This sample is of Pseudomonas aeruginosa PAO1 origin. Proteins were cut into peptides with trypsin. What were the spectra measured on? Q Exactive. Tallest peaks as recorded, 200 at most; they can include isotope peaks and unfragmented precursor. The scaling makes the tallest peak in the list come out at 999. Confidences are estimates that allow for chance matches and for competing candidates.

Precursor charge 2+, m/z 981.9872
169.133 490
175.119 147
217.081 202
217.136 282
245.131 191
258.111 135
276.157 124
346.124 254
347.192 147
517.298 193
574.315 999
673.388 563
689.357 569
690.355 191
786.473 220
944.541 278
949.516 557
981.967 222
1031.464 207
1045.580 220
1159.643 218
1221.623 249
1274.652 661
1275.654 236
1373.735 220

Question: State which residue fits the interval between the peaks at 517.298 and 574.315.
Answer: Gap of 57.017 observed, consistent with residue mass 57.021 for glycine (G).

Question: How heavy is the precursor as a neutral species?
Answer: Result 1961.960 Da; calc: (m/z − 1.00728) × 2.

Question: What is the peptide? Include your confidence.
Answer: LMSEEVDNTSALVGGLAEK (0.99)

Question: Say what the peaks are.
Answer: 574.32 -> y6, 1274.65 -> y13, 673.39 -> y7, 217.14 -> a2, 944.54 -> y10, 346.12 -> internal SEE, 1275.65 -> y13 M+1, 1373.74 -> y14, 786.47 -> y8, 1045.58 -> y11, 1159.64 -> y12, 217.08 -> internal SE, 517.30 -> y5, 245.13 -> b2, 347.19 -> y3, 276.16 -> y2

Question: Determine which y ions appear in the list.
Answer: y2, y3, y5, y6, y7, y8, y10, y11, y12, y13 and y14.

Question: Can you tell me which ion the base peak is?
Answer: At m/z 574.315: y6, corresponding to the last 6 residues (GGLAEK), charge 1+.